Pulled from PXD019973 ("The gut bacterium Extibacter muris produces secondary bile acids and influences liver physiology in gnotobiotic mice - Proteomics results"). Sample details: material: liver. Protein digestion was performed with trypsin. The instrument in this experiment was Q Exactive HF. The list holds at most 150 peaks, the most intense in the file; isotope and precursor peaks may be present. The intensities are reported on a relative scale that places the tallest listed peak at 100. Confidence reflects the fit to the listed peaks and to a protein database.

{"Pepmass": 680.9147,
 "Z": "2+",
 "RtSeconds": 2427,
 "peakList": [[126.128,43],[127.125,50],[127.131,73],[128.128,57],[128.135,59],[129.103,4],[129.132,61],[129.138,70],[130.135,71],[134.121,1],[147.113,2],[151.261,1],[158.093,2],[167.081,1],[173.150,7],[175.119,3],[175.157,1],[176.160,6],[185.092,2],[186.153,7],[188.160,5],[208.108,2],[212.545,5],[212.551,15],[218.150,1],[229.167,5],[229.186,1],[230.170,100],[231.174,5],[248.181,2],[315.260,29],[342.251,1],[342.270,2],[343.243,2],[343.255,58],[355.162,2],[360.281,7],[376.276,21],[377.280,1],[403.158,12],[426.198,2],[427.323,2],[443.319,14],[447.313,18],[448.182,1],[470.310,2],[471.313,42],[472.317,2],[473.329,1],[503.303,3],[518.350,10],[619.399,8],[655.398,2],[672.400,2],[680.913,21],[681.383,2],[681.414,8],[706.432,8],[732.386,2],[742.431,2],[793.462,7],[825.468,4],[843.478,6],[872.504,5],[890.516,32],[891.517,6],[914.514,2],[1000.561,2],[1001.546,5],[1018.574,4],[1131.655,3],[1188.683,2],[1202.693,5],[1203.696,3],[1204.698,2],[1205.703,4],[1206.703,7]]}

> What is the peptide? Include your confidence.
[+229.1629]-LQPSSTAAK[+229.1629]
Match probability: 99%

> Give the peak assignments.
reporter ion at 126.128, reporter ion at 127.125, reporter ion at 127.131, reporter ion at 128.128, reporter ion at 128.135, reporter ion at 129.132, reporter ion at 129.138, reporter ion at 130.135, PS-H2O internal at 167.081, PS internal at 185.092, cleaved tag at 230.170, cleaved tag iso1 at 231.174, a1 at 315.260, b1 at 343.255, y1 at 376.276, y1 iso1 at 377.280, a2 at 443.319, y2 at 447.313, b2 at 471.313, b2 iso1 at 472.317, y3 at 518.350, y4 at 619.399, b4 at 655.398, p-NH3²⁺ at 672.400, p²⁺ at 680.913, p²⁺ iso1 at 681.414, y5 at 706.432, b5 at 742.431, y6 at 793.462, b6-H2O at 825.468, b6 at 843.478, y7-H2O at 872.504, y7 at 890.516, y7 iso1 at 891.517, b7 at 914.514, y8-H2O at 1000.561, y8-NH3 at 1001.546, y8 at 1018.574

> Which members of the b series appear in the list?
b1, b2, b4, b5, b6 and b7.